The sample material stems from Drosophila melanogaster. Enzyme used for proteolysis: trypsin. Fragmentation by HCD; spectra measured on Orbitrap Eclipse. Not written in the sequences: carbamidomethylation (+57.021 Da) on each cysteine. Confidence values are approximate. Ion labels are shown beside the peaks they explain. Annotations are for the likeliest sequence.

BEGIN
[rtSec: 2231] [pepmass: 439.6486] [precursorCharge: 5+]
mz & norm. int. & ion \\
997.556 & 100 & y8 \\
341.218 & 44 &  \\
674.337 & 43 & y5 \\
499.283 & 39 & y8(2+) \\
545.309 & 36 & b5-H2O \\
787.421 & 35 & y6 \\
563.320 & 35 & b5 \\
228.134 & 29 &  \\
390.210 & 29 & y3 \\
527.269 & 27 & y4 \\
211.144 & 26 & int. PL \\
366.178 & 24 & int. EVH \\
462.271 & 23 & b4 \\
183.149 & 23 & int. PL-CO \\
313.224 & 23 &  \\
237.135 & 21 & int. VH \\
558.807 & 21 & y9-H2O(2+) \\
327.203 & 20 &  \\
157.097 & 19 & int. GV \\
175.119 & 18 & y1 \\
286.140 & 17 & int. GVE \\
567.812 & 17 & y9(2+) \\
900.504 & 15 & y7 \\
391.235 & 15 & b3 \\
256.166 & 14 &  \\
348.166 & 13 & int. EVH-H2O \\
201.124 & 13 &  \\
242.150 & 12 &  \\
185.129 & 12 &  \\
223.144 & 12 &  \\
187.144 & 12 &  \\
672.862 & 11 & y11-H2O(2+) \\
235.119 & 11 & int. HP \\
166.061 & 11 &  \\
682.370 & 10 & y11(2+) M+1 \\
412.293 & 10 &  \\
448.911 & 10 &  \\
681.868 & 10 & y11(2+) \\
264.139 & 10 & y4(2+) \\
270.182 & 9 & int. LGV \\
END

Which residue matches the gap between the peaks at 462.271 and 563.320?
The peaks are 101.049 apart, matching threonine (T) with residue mass 101.048.

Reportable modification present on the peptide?
No.

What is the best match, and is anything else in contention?
* KYVATLGVEVHPLIFHTNR - 0.99